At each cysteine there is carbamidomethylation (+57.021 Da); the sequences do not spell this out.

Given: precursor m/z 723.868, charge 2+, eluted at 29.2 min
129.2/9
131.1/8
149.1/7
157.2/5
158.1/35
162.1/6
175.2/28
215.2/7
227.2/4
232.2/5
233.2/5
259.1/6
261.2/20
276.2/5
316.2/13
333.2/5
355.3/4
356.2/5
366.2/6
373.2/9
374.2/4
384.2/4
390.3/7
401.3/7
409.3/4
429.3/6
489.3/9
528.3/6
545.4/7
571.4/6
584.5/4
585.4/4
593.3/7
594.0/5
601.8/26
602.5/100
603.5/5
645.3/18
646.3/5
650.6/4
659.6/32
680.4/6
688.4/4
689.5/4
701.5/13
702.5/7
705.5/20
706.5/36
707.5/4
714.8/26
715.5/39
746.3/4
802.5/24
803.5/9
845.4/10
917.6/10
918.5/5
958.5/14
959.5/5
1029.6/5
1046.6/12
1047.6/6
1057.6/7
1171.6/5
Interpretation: EDREDTVLVNTR (confident, 99%)
Modifications: none; Elemental formula: C58H99N19O24; Theoretical neutral mass: 1445.7110 Da; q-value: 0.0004; Protein match: RNA-binding protein, putative (Tb10.406.0050, Q389P7); Residues: 260-271; Organism: Trypanosoma brucei; Neutral mass: 1445.721 Da; Residues the ladder does not order: none
Labelled peaks:
129.2/9 "?"
131.1/8 "?"
149.1/7 "?"
157.2/5 "y1-H2O"
158.1/35 "y1-NH3"
162.1/6 "?"
175.2/28 "y1"
215.2/7 "?"
227.2/4 "b2-H2O"
232.2/5 "?"
233.2/5 "?"
259.1/6 "y2-NH3"
261.2/20 "?"
276.2/5 "y2"
316.2/13 "?"
333.2/5 "?"
355.3/4 "?"
356.2/5 "?"
366.2/6 "?"
373.2/9 "a3 or y3-NH3"
374.2/4 "?"
384.2/4 "b3-NH3"
390.3/7 "y3"
401.3/7 "b3"
409.3/4 "?"
429.3/6 "?"
489.3/9 "y4"
528.3/6 "?"
545.4/7 "?"
571.4/6 "?"
584.5/4 "y5-H2O"
585.4/4 "y5-NH3"
593.3/7 "?"
594.0/5 "?"
601.8/26 "y10 2+"
602.5/100 "y5"
603.5/5 "y5 iso1"
645.3/18 "b5"
646.3/5 "b5 iso1"
650.6/4 "?"
659.6/32 "y11 2+"
680.4/6 "?"
688.4/4 "?"
689.5/4 "?"
701.5/13 "y6"
702.5/7 "y6 iso1"
705.5/20 "?"
706.5/36 "?"
707.5/4 "?"
714.8/26 "p-H2O 2+"
715.5/39 "?"
746.3/4 "b6"
802.5/24 "y7"
803.5/9 "y7 iso1"
845.4/10 "b7"
917.6/10 "y8"
918.5/5 "y8 iso1"
958.5/14 "b8"
959.5/5 "b8 iso1"
1029.6/5 "?"
1046.6/12 "y9"
1047.6/6 "y9 iso1"
1057.6/7 "b9"
1171.6/5 "b10"

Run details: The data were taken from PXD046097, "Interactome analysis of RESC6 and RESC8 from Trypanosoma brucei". Organism of origin: Trypanosoma brucei. Biotin labelling (100 µM, 20 min), mitochondrial isolation, streptavidin bead pulldown, SDS-aided on-bead precipitation and trypsin digestion; nano-LC on a 65 cm CSH C18 column, Orbitrap Fusion Lumos, DDA with HCD and ion trap MS2. The sample: strain: procyclic form 29-13; material: mitochondrial extract; extract: streptavidin pulldown of biotinylated proteins; genotype: RESC8-TurboID, RESC14 RNAi. Proteins were digested with trypsin. For these measurements the instrument was Orbitrap Fusion Lumos and fragmentation was done by HCD. Expect fragment mass errors of up to 0.5 m/z.